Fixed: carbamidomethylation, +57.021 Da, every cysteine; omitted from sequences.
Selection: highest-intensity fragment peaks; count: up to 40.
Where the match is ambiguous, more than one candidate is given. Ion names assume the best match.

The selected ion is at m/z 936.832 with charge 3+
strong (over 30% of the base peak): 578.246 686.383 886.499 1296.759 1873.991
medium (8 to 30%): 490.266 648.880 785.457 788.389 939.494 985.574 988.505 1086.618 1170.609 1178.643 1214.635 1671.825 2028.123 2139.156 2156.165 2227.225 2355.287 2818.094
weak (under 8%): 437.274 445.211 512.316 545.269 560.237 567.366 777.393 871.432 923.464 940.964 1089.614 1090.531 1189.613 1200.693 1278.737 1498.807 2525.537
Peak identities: {"y19": 2028.123, "y20 +Q": 2156.165, "y21 +A": 2227.225, "y22^2 +E": 1178.643, "y20-NH3": 2139.156}
Best candidate: FASFEAQGALANIAVDKANLEIMTKR
Estimated confidence: 0.60
Other possibilities: nothing close
Observed mass: 2807.474 Da
Probably co-isolated: LFDSDPITVTVPVEVSR, 2+, precursor 937.50. Ions: b5 578.246, y6 686.383, y7 785.457, y8 886.499, y9 985.574, b9 988.505, y10 1086.618, y12 1296.759, y14 1498.807

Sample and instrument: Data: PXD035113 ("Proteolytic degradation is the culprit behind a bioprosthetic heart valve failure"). The material is from Homo sapiens. The sample was digested using trypsin. Recorded on maXis.